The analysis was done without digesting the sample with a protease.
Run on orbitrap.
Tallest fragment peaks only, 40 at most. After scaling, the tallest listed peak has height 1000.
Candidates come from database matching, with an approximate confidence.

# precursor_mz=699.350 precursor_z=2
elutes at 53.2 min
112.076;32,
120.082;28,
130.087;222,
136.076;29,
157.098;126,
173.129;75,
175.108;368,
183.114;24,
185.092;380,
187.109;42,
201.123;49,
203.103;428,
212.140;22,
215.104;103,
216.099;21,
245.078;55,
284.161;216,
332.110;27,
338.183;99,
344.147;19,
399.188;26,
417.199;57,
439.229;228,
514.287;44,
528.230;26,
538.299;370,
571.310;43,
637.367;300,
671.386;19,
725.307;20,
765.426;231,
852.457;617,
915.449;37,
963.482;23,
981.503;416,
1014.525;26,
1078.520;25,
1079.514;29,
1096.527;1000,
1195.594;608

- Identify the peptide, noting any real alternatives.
  TTVDESQVVTRY (high)

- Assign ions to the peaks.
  {"1096.527": "y9", "852.457": "y7", "1195.594": "y10", "203.103": "b2", "981.503": "y8", "185.092": "b2-H2O", "538.299": "y4", "175.108": "a2", "637.367": "y5", "765.426": "y6", "439.229": "y3", "284.161": "b3-H2O", "215.104": "internal VD", "338.183": "y2", "173.129": "internal TV-CO", "417.199": "b4", "245.078": "internal DE", "201.123": "internal TV", "187.109": "internal VD-CO", "136.076": "imm Y", "1079.514": "y9-H2O+i", "332.110": "internal DES", "399.188": "b4-H2O", "528.230": "b5-H2O", "1078.520": "y9-H2O", "183.114": "internal TV-H2O", "963.482": "y8-H2O", "216.099": "internal SQ", "344.147": "internal VDE"}

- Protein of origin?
  Ubiquitin carboxyl-terminal hydrolase 19 (USP19, O94966), residues 1194 to 1205.

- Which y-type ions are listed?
  y2, y3, y4, y5, y6, y7, y8, y9 and y10.

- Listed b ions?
  b2 and b4.